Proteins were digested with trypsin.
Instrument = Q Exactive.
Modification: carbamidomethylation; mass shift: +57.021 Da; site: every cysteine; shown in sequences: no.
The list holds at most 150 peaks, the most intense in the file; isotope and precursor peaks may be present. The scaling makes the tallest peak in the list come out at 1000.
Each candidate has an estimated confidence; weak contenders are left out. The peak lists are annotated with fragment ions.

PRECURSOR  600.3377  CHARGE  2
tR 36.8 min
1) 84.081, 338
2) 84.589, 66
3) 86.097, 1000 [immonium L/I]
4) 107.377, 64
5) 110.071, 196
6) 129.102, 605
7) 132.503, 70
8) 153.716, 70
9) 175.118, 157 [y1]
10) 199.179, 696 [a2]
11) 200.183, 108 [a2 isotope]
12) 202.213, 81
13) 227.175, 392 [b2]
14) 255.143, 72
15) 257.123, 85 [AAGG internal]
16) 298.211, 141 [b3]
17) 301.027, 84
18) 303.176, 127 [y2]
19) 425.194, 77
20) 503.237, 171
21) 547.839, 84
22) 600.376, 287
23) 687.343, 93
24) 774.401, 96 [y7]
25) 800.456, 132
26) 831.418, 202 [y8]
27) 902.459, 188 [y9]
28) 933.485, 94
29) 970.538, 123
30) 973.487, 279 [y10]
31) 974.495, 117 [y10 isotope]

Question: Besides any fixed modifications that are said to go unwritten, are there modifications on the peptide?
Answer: No reportable modification.

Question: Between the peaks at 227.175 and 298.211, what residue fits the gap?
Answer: Observed 71.036, residue mass 71.037, matched to alanine (A).

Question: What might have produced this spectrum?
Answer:
1) LIAAGGLTAEQR [very strong]

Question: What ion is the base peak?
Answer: It is immonium L/I at m/z 86.097: the immonium ion of leucine or isoleucine.

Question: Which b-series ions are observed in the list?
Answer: b2 and b3.

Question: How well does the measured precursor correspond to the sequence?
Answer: The error is -5.1 ppm relative to the theoretical m/z of 600.3408.